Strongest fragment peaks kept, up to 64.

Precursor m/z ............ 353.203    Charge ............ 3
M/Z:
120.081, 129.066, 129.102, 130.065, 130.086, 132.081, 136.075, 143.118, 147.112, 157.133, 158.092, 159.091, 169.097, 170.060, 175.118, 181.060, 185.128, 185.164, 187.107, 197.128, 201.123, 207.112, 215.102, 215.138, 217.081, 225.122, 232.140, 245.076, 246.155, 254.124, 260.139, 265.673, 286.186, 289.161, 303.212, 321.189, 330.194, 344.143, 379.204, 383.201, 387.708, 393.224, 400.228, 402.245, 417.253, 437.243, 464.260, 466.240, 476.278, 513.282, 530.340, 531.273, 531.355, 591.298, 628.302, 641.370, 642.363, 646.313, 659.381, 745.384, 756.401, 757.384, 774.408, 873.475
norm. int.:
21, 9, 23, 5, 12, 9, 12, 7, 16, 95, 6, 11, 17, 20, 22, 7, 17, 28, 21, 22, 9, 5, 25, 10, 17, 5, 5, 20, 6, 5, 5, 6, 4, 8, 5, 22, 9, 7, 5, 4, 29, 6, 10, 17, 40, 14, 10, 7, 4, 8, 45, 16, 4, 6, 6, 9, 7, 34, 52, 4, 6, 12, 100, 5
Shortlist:
  ALVDELNRK, probability 99%
Molecular formula: C45H80N14O15; Monoisotopic mass: 1056.5928 Da; Explained intensity: 61%; Protein: Cytoplasmic dynein 2 heavy chain 1 (Dync2h1, Q45VK7); Position in protein: 2908-2916; Species: Mus musculus; Precursor neutral mass: 1056.587 Da; Residues the ladder does not order: A1-L2
Peak labels: 147.11 -> y(1), 303.21 -> y(2), 417.25 -> y(3), 530.34 -> y(4), 265.67 -> y(4)^2, 659.38 -> y(5), 330.19 -> y(5)^2, 774.41 -> y(6), 387.71 -> y(6)^2, 873.48 -> y(7), 437.24 -> y(7)^2, 185.13 -> b(2), 129.10 -> y(1)-18, 130.09 -> y(1)-17, 286.19 -> y(2)-17, 400.23 -> y(3)-17, 641.37 -> y(5)-18, 321.19 -> y(5)-18^2, 756.40 -> y(6)-18, 757.38 -> y(6)-17, 157.13 -> a(2), 187.11 -> int(VD-28), 215.10 -> int(VD), 217.08 -> int(DE-28), 245.08 -> int(DE), 344.14 -> int(VDE)

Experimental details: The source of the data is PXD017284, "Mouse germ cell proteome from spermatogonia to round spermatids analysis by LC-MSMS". The sample originates from Mus musculus. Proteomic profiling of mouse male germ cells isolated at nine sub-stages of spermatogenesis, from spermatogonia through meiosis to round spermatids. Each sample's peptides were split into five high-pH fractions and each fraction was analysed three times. Recorded for this sample: material: male germ cells; time: round spermatids; fraction: fraction 1. Proteins were digested with trypsin. Fragmentation by HCD; spectra measured on Q Exactive HF.